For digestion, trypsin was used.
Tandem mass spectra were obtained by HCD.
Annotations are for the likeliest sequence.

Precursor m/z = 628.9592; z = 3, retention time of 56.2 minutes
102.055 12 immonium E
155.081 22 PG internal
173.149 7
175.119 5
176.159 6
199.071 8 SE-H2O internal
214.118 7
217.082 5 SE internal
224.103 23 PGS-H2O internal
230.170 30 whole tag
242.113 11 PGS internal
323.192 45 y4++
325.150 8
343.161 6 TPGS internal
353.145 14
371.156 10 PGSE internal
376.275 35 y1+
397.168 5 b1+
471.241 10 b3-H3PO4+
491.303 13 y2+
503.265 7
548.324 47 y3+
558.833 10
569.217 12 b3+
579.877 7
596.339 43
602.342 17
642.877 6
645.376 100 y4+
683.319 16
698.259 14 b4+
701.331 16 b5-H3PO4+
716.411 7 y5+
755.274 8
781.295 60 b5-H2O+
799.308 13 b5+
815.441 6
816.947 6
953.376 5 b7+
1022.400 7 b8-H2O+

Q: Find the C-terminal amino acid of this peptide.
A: K (lysine).

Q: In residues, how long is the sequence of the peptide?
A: 14 residues.

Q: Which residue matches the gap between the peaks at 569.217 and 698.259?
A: The gap equals 129.042 and corresponds to glutamate (E), which has a residue mass of 129.043.

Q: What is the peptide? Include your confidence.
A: (tmt)-S(ph)GDETPGSEAPGDK(tmt) (99%)

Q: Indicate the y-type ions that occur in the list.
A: y1, y2, y3, y4 and y5.

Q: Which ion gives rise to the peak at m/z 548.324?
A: m/z 548.324: y3+, the last 3 residues (GDK), charge 1+.

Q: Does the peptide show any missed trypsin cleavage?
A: Missed sites: 0.